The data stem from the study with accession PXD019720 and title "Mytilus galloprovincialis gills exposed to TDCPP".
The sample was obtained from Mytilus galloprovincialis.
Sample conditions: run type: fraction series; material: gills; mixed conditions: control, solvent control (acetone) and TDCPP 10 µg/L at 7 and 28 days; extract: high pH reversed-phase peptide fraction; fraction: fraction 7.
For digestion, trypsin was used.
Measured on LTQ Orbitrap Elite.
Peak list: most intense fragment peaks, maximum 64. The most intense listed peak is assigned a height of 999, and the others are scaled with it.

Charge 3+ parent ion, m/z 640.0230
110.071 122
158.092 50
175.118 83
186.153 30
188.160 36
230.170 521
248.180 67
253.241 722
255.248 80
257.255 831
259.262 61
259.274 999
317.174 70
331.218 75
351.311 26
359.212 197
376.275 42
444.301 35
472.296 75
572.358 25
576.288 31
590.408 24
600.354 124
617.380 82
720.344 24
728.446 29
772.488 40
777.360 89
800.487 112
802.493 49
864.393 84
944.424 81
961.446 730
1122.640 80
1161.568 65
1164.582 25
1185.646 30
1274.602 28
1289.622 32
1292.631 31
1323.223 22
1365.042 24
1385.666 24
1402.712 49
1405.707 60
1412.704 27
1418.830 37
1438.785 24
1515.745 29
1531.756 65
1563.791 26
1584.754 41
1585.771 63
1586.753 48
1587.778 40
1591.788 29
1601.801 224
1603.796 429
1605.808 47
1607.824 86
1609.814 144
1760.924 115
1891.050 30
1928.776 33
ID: [TMT6plex]-ELQK[TMT6plex]PSGGSWGGTR
Reliability: high, 99%
Error: -0.1 ppm
Cleavages seen: 9 of 13
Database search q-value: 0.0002
Protein: Uncharacterized protein (MGAL_10B071818, A0A8B6D982)
Observed mass: 1917.047 Da
Order not fixed by the main ion series: G8-S9, W10-T13
Annotated peaks: 961.446 y10, 230.170 intact tag, 359.212 b1, 600.354 b3, 777.360 y8, 864.393 y9, 175.118 y1, 944.424 y10-NH3, 472.296 b2, 331.218 a1, 158.092 y1-NH3, 444.301 a2, 576.288 y5, 572.358 a3, 720.344 y7